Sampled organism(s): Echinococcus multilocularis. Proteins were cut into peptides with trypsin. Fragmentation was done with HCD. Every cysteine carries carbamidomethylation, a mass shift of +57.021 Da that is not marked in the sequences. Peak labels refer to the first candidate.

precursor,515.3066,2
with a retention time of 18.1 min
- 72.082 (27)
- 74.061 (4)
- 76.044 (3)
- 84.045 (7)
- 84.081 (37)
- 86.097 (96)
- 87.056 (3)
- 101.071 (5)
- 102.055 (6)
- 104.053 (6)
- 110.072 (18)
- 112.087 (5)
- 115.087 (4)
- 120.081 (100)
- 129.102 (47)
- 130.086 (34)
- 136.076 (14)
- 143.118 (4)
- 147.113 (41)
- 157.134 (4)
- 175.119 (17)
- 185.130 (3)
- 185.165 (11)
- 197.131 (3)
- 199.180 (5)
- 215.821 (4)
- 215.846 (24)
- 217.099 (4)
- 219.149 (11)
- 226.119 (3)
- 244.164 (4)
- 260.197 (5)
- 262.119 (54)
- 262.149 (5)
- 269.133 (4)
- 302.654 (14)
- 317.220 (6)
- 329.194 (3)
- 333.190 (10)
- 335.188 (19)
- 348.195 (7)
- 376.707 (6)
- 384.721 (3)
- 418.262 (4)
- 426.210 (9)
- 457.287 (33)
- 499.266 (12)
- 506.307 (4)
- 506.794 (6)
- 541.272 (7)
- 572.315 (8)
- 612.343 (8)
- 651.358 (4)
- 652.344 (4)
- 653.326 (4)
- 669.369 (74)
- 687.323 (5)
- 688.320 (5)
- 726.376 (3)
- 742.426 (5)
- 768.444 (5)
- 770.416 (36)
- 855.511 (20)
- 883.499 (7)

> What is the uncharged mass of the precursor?
First m/z − 1.00728, then × 2: 1028.599 Da.

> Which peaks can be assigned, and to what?
y1 = 147.113; y2 = 260.197; y3 = 317.220; y4 = 418.262; b4 = 499.266; b5 = 612.343; b7 = 770.416; b8 = 883.499; y1-H2O = 129.102; y1-NH3 = 130.086; b6-H2O^2+ = 348.195; b7-H2O^2+ = 376.707; a7 = 742.426; a8 = 855.511; precursor-H2O^2+ = 506.307; precursor-NH3^2+ = 506.794; Imm-V = 72.082; Imm-T = 74.061; Imm-E-H2O = 84.045; Imm-K-NH3 = 84.081; Imm-L/I = 86.097; Imm-N = 87.056; Imm-E = 102.055; Imm-R-NH3 = 112.087

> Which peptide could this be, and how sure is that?
RVNELTGIK
Conf.: 0.99
Alternative assignments: nothing close
Probably co-isolated: GGFVPDGRPK, 2+, precursor 515.28. Ions: y2 = 244.164; b3 = 262.119; y4 = 457.287; y5 = 572.315; y6 = 669.369